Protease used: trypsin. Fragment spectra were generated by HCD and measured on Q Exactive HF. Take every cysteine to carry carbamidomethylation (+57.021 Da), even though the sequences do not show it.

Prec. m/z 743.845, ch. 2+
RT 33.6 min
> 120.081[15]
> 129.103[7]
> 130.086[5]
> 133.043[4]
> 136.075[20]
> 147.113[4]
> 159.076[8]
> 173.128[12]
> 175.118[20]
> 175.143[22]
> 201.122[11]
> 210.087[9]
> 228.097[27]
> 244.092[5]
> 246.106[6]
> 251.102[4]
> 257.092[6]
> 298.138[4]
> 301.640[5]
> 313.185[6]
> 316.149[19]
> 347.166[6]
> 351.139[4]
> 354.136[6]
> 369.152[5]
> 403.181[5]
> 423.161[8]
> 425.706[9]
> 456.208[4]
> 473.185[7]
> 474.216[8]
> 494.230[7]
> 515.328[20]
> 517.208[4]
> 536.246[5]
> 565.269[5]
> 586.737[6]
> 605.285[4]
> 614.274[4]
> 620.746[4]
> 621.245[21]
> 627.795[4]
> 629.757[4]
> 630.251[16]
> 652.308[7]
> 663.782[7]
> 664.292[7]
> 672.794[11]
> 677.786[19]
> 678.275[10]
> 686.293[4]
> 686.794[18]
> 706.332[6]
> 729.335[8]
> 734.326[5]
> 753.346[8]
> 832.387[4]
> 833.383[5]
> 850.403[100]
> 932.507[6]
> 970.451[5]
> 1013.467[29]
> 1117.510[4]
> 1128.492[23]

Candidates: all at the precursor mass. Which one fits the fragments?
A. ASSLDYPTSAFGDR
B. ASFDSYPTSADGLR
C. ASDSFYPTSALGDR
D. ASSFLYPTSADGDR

Option: A; peptide: ASSLDYPTSAFGDR.

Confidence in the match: near certain, 99%
Marked peaks: 175.12 is y1, 347.17 is y3, 494.23 is y4, 565.27 is y5, 652.31 is y6, 753.35 is y7, 850.40 is y8, 425.71 is y8^2+, 1013.47 is y9, 1128.49 is y10, 159.08 is b2, 246.11 is b3, 474.22 is b5, 734.33 is b7, 832.39 is y8-H2O, 833.38 is y8-NH3, 228.10 is b3-H2O, 456.21 is b5-H2O, 173.13 is internal-SL-CO, 201.12 is internal-SL, 298.14 is internal-SLD-H2O, 316.15 is internal-SLD, 403.18 is internal-SSLD, 120.08 is imm F, 136.08 is imm Y